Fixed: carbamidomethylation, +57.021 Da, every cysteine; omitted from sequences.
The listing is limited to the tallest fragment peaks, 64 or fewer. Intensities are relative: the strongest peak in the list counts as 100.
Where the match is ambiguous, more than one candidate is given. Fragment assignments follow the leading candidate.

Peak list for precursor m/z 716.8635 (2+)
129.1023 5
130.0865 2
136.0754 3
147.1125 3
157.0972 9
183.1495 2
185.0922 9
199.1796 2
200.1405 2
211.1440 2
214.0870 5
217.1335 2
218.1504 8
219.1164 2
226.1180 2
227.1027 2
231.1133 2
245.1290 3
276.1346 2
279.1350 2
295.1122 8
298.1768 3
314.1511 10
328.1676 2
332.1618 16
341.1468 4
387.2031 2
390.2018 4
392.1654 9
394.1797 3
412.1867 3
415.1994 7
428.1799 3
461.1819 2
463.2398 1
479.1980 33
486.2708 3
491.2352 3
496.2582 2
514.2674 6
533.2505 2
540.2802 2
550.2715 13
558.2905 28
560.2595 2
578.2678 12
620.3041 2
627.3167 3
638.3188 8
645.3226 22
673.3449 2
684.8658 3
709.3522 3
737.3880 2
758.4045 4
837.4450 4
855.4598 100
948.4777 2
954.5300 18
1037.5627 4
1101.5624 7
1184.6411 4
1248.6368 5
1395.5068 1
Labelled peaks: 147.1125 -> y1 +K | 218.1504 -> y2 +A | 390.2018 -> y4 +GD | 558.2905 -> y6 +PA | 645.3226 -> y7 +S | 758.4045 -> y8 +I | 855.4598 -> y9 +P | 954.5300 -> y10 +V | 1101.5624 -> y11 +M(ox) | 1248.6368 -> y12 +F | 673.3449 -> y13²⁺ +P | 185.0922 -> b2 +SP | 332.1618 -> b3 +F | 479.1980 -> b4 +M(ox) | 578.2678 -> b5 +V | 129.1023 -> y1-H2O | 130.0865 -> y1-NH3 | 200.1405 -> y2-H2O | 540.2802 -> y6-H2O | 627.3167 -> y7-H2O | 837.4450 -> y9-H2O | 1037.5627 -> y11-CH4SO | 1184.6411 -> y12-CH4SO | 314.1511 -> b3-H2O | 415.1994 -> b4-CH4SO | 461.1819 -> b4-H2O | 514.2674 -> b5-CH4SO | 560.2595 -> b5-H2O | 157.0972 -> a2 | 550.2715 -> a5 | 684.8658 -> precursor-CH4SO²⁺ | 183.1495 -> int(PI-CO) | 211.1440 -> int(PI) | 217.1335 -> int(PF-CO) | 226.1180 -> int(PAG) | 245.1290 -> int(PF) | 295.1122 -> int(FM(ox)) | 298.1768 -> int(PIS) | 341.1468 -> int(PAGD) | 392.1654 -> int(PFM(ox)) | 394.1797 -> int(FM(ox)V) | 412.1867 -> int(PAGDA) | 491.2352 -> int(PFM(ox)V)
Candidate: SPFM(ox)VPISPAGDAK (confident)
PTMs: oxidation on M4 | Intensity explained: 89% | Bonds covered: 11 of 13 | Measured neutral mass: 1431.712 Da

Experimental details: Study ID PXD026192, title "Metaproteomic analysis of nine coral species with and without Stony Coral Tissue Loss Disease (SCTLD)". Conditions of this sample: organism: Colpophyllia natans; material: coral nubbin (tissue with skeleton). Protease used: trypsin. Mass spectrometer: Orbitrap Fusion Lumos.